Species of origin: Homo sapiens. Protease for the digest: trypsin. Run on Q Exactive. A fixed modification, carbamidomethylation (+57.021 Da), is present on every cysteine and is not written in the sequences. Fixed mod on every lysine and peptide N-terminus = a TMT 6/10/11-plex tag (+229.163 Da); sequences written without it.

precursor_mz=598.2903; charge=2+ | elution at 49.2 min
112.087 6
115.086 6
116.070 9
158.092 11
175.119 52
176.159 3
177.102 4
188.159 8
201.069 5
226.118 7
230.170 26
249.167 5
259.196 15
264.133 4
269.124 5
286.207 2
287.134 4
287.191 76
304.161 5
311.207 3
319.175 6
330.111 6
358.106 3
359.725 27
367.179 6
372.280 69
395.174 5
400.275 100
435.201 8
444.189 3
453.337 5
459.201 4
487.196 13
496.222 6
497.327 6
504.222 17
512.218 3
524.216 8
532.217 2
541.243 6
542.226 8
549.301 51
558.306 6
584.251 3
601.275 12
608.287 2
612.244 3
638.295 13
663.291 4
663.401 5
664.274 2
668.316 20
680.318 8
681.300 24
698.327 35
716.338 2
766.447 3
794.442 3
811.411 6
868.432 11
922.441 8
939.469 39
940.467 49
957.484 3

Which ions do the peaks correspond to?
- y1+ +R, 175.119
- y2+ +E, 304.161
- y3+ +M, 435.201
- b1+ +G, 287.191
- b2+ +L, 400.275
- b3+ +P, 497.327
- y1-NH3+, 158.092
- y2-NH3+, 287.134
- y4-H3PO4+, 504.222
- y5-H3PO4+, 601.275
- y6-H3PO4+, 698.327
- y7-H3PO4+, 811.411
- b5-H3PO4+, 663.401
- b6-H3PO4+, 794.442
- a1+, 259.196
- a2+, 372.280
- precursor-H3PO4++, 549.301
- Imm-R-NH3, 112.087
- whole tag, 230.170

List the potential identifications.
GLPPS[Phospho]MER
Conf.: 99%
Lower-ranked matches: none found

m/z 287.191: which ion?
Peak m/z 287.191 -> b1+: the first residue (G), charge 1+.